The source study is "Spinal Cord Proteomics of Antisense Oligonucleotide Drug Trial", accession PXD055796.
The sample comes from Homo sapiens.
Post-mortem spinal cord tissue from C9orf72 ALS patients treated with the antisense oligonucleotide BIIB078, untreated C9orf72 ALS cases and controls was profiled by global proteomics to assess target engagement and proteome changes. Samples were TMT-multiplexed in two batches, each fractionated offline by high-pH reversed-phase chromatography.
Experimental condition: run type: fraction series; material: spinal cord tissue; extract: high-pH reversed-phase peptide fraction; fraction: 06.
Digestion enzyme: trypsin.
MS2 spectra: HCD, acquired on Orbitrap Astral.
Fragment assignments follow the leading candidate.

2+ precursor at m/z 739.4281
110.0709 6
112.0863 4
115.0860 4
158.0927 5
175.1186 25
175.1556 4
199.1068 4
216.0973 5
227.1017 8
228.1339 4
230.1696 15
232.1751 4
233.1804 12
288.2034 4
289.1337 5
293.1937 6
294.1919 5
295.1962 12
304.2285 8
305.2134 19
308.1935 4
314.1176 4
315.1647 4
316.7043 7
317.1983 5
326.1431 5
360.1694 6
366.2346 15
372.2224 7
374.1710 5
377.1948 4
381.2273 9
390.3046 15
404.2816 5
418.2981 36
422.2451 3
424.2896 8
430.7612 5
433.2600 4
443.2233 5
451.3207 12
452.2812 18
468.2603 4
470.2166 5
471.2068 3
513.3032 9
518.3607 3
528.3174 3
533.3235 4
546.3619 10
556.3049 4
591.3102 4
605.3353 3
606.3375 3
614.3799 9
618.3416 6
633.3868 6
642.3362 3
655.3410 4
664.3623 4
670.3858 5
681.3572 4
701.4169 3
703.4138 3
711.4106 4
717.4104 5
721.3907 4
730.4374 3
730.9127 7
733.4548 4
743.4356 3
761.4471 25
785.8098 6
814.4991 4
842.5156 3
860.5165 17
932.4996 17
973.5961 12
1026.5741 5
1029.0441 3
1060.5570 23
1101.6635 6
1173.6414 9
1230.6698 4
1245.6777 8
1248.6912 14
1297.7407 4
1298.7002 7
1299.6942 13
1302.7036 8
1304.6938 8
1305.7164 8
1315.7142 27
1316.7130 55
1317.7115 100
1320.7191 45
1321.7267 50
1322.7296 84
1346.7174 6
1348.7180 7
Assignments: 175.1186 = y1, 377.1948 = y3, 618.3416 = y5, 717.4104 = y6, 932.4996 = y8, 1060.5570 = y9, 418.2981 = b1, 546.3619 = b2, 633.3868 = b3, 761.4471 = b4, 860.5165 = b5, 973.5961 = b6, 1101.6635 = b7, 158.0927 = y1-NH3, 289.1337 = y2-NH3, 360.1694 = y3-NH3, 743.4356 = b4-H2O, 842.5156 = b5-H2O, 390.3046 = a1, 518.3607 = a2, 733.4548 = a4, 730.9127 = parent-NH3^2, 315.1647 = internal SQV, 443.2233 = internal QSQV, 112.0863 = immonium R-NH3, 305.2134 = cleaved tag
Leading candidate: (+304.21)-LQSQVLQAMR, 99%
Mods: a TMTpro tag on the N-terminus
Elemental formula: C57[13C]7H113N17[15N]2O18S
Cleavages seen: 8 of 9
From protein: NADH dehydrogenase [ubiquinone] 1 alpha subcomplex assembly factor 3 (NDUFAF3, Q9BU61)
Precursor neutral mass: 1476.842 Da